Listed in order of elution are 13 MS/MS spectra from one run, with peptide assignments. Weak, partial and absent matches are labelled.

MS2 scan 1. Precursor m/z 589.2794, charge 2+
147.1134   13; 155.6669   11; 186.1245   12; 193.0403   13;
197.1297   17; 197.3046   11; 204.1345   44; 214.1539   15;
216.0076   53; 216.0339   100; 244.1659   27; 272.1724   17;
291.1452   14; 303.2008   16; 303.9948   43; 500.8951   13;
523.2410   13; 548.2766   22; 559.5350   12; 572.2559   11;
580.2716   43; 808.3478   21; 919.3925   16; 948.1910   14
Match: QLQDM(ox)QDVGK
Match confidence: fairly high, 85%
Assignments: 204.1345 y2, 580.2716 prec-H2O^2, 808.3478 y7, 303.2008 y3, 919.3925 y8-NH3, 214.1539 a2, 147.1134 y1, 186.1245 y2-H2O

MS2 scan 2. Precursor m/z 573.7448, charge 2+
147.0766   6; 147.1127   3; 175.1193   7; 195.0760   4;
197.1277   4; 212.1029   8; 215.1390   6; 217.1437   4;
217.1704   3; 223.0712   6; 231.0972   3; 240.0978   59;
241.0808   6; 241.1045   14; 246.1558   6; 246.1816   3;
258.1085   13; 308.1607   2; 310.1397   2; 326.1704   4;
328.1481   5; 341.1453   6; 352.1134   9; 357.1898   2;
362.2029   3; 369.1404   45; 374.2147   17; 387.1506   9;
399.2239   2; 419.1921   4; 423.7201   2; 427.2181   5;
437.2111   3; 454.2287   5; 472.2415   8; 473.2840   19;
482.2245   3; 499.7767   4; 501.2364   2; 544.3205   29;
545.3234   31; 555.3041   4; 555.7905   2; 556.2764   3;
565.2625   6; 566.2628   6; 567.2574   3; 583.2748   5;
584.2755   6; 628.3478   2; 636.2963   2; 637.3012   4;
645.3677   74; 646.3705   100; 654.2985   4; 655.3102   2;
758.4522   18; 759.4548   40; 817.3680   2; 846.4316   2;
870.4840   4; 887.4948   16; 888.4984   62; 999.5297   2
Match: EEAYSC(cam)LM(ox)K
Match confidence: low, 40%
Assignments: 241.0808 b2-H2O, 654.2985 y5, 231.0972 a2, 147.1127 y1, 567.2574 y4, 636.2963 y5-H2O, 817.3680 y6

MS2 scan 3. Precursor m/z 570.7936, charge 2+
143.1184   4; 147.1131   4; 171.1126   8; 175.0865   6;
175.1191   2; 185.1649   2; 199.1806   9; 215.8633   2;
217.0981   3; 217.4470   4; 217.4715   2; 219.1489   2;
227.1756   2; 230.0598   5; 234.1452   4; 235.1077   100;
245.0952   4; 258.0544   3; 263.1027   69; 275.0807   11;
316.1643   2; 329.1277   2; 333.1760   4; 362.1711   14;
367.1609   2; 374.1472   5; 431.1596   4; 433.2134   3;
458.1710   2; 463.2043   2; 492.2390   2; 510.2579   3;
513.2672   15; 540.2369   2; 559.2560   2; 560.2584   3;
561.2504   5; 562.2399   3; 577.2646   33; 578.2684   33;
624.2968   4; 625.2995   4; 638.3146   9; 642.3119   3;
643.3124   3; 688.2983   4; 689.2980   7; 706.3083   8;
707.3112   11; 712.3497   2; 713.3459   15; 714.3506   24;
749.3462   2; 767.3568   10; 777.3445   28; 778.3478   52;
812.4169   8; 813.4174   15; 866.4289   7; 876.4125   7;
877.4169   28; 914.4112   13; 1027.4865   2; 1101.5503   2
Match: ILSDTYTAEK
Match confidence: low, 45%
Assignments: 914.4112 y8, 199.1806 a2, 147.1131 y1, 1027.4865 y9, 227.1756 b2, 712.3497 y6

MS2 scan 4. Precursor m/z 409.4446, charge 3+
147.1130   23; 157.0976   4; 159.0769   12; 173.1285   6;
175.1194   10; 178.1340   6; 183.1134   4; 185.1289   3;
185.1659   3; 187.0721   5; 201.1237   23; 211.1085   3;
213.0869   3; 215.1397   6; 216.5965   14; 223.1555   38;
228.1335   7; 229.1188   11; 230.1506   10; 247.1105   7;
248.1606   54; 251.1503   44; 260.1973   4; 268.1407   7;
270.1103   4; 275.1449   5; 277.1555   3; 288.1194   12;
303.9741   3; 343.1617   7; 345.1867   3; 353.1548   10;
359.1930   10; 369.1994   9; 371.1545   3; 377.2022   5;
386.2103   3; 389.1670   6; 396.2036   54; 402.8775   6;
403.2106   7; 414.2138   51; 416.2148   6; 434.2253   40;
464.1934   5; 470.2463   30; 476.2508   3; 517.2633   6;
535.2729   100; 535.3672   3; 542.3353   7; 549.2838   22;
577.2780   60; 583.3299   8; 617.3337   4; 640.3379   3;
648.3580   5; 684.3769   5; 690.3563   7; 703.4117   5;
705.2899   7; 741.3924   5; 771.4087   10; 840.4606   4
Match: unknown

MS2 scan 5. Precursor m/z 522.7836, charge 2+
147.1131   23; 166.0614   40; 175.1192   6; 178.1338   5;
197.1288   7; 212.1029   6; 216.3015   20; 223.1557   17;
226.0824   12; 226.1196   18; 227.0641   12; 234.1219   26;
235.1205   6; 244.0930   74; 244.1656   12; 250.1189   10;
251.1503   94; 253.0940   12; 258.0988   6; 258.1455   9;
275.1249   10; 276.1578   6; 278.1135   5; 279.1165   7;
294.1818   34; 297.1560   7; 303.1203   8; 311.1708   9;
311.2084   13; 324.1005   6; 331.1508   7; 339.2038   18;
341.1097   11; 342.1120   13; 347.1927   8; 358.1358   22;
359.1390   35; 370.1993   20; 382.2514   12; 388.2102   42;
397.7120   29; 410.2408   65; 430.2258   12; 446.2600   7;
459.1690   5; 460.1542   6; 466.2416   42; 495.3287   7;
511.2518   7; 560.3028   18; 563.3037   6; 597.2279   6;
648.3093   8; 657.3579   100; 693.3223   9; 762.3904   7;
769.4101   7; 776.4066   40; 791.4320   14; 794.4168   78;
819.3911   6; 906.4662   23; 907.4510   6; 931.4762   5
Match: IHSAEGRFK
Match confidence: low, 40%
Assignments: 251.1503 b2, 794.4168 y7, 466.2416 y8^2, 776.4066 y7-H2O, 294.1818 y2, 397.7120 y7^2, 147.1131 y1, 223.1557 a2, 931.4762 y8

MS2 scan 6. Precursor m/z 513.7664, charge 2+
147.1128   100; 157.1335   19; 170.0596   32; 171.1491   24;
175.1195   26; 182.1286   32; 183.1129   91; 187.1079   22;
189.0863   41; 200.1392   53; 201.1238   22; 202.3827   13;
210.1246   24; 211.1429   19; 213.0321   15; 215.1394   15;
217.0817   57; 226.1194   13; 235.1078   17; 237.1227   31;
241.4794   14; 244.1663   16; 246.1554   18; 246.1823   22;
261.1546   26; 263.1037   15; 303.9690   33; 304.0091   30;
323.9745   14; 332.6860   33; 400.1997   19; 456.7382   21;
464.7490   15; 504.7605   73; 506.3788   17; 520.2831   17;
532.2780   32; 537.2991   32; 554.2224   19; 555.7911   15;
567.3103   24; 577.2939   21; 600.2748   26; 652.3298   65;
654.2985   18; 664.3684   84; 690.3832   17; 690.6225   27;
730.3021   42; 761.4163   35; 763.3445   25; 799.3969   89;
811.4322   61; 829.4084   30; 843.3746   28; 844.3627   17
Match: unassigned

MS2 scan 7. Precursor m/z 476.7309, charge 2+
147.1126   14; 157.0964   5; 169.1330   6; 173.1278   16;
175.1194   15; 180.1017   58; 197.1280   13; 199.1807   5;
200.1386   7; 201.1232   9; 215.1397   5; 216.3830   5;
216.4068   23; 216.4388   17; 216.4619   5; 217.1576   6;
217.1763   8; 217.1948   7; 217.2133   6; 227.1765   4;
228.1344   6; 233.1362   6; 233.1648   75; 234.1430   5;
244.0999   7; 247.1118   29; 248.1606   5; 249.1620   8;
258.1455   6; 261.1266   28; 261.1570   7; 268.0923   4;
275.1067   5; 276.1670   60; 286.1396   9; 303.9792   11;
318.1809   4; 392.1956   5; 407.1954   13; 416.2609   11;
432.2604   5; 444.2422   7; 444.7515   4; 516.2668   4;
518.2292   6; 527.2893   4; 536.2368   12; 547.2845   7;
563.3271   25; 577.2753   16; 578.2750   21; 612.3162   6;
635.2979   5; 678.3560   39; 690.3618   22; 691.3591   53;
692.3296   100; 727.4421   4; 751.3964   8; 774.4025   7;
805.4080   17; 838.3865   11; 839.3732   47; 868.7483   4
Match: unknown

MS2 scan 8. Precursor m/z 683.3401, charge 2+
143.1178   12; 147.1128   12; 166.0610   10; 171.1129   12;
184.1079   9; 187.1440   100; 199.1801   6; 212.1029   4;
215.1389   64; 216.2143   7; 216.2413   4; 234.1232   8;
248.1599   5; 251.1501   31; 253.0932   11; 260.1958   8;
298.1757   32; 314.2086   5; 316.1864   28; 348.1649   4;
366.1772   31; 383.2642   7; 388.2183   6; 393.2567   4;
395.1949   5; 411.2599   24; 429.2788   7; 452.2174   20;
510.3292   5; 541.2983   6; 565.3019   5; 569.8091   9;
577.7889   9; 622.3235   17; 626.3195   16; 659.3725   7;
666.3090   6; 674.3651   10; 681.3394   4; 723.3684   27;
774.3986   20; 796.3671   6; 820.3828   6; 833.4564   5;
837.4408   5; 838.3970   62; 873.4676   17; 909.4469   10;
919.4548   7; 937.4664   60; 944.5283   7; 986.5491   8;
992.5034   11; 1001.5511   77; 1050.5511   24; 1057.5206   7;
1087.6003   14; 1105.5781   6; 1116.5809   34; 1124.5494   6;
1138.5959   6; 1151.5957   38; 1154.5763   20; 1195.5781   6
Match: no confident match
Seems to contain ions of: TLTIVDTGIGM(ox)TK, charge 2, m/z 683.37; its peaks: 147.1128 y1, 215.1389 b2, 248.1599 y2, 316.1864 b3, 395.1949 y3, 452.2174 y4, 565.3019 y5, 622.3235 y6, 723.3684 y7, 838.3970 y8, 937.4664 y9, 1050.5511 y10, 1151.5957 y11

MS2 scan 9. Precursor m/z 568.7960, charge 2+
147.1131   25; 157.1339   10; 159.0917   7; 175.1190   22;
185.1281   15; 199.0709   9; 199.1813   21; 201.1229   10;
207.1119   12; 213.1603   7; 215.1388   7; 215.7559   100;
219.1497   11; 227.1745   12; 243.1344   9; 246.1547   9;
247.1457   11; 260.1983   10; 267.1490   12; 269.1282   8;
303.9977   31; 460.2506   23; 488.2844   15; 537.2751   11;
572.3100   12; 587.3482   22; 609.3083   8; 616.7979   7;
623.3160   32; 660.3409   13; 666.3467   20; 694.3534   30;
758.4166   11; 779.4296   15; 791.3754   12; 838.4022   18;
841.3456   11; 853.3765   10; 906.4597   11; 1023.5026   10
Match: none found

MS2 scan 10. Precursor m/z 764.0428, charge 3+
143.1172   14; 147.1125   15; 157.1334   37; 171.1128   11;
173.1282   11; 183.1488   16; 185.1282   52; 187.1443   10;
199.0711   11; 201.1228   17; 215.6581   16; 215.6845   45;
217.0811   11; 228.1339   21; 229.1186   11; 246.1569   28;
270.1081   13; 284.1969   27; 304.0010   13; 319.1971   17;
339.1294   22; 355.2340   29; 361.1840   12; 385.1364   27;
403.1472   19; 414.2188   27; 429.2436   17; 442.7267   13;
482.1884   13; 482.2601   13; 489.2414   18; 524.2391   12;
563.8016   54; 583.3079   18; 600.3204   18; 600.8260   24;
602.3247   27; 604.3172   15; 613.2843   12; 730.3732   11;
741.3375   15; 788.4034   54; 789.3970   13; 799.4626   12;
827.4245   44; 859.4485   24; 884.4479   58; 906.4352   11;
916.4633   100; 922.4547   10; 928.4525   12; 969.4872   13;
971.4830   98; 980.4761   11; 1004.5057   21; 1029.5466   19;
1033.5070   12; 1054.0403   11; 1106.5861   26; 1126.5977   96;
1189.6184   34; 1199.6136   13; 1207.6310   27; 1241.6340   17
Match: unassigned

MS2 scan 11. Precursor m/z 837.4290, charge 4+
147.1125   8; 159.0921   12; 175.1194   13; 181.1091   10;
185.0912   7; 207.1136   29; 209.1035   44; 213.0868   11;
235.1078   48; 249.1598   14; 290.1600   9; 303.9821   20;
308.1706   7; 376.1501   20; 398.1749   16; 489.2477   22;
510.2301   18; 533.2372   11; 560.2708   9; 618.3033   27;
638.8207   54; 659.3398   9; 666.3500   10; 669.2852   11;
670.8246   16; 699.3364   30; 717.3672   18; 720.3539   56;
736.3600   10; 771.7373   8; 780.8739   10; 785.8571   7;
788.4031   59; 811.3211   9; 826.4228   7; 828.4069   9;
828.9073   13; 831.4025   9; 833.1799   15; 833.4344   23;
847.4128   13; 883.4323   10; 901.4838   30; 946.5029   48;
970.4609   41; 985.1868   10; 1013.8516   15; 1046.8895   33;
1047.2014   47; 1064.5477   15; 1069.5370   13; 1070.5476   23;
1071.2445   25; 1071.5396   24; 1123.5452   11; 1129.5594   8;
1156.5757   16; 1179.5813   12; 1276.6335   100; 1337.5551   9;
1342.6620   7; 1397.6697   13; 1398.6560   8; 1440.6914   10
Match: unassigned
Seems to contain ions of: LYGPSSVSFAEDFVR, charge 2, m/z 837.41; its peaks: 175.1194 y1, 736.3600 y6, 883.4323 y7, 970.4609 y8, 1069.5370 y9, 1397.6697 y13

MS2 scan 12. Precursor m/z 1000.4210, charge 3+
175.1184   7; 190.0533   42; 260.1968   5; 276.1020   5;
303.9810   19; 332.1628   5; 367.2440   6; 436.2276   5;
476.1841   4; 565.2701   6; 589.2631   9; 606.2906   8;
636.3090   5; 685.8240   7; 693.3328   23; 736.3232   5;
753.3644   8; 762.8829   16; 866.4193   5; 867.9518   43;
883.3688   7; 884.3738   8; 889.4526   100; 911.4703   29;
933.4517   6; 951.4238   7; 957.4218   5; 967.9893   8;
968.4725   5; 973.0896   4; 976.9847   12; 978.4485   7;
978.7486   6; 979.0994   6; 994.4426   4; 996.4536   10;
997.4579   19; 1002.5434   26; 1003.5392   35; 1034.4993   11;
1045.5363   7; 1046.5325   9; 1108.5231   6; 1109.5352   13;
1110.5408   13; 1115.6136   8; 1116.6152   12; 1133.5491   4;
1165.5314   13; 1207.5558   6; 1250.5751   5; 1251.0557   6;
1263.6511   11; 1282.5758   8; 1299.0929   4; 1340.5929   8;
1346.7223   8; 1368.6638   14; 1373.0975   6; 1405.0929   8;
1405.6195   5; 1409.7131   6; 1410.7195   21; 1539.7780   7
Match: unidentified
Seems to contain ions of: LAM(ox)QEFM(ox)ILPVGAENFR, charge 2, m/z 999.50; its peaks: 175.1184 y1, 332.1628 b3, 436.2276 y3, 565.2701 y4, 589.2631 b5, 636.3090 y5, 693.3328 y6, 883.3688 b7, 889.4526 y8, 996.4536 b8, 1002.5434 y9, 1109.5352 b9, 1115.6136 y10

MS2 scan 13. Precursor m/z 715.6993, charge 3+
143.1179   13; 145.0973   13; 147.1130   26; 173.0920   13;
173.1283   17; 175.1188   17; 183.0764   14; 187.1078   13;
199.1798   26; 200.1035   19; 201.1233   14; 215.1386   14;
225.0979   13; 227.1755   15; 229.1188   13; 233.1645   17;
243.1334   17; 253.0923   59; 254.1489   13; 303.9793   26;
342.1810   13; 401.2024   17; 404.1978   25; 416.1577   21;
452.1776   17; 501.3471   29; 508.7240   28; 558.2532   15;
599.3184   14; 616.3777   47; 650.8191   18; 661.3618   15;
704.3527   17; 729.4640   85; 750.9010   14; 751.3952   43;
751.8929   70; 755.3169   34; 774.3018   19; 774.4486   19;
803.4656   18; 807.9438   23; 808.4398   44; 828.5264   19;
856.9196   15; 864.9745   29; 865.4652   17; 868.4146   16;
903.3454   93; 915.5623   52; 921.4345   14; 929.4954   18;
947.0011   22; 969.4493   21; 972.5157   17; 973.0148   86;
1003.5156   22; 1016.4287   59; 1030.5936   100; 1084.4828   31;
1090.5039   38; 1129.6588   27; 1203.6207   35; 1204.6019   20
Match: none found

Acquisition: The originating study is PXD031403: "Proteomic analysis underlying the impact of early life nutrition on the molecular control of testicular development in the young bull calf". Species sampled: Bos taurus. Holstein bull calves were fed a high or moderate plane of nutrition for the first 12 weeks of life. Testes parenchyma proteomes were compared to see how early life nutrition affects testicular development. Conditions of this sample: material: testes parenchyma. Proteolysis: trypsin. Instrument: Q Exactive (fragmentation by HCD).